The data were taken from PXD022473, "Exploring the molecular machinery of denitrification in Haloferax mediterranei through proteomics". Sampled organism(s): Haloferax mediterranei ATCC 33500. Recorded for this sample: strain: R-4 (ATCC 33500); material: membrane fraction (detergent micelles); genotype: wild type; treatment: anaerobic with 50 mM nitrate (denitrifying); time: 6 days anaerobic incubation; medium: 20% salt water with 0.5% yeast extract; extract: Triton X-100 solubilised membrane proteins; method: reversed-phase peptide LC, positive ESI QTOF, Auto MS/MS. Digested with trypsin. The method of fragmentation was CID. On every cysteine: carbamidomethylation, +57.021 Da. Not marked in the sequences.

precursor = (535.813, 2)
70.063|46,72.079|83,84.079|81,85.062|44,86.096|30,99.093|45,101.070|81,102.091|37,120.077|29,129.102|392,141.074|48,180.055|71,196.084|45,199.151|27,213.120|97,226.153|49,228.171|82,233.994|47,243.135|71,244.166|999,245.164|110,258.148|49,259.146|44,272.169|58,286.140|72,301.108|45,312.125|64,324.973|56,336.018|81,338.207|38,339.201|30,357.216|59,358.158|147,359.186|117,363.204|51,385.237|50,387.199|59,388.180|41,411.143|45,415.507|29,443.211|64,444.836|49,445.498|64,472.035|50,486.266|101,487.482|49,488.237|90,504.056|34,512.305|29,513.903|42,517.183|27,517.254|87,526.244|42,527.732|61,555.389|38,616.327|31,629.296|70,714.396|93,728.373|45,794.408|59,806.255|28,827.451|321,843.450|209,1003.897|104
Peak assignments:
244.17 y2
359.19 y3
488.24 y4
714.40 y6
843.45 y7
486.27 y8^2
228.17 b2
357.22 b3
827.45 b7
129.10 y1-H2O
226.15 y2-H2O
339.20 b3-H2O
243.14 internal EL
70.06 immonium P
72.08 immonium V
86.10 immonium L/I
Leading candidate: VKELLEDPK, high
Molecular formula: C48H83N11O16
Bonds covered: 6 of 8
Precursor neutral mass: 1069.611 Da
Order not fixed by the main ion series: P8-K9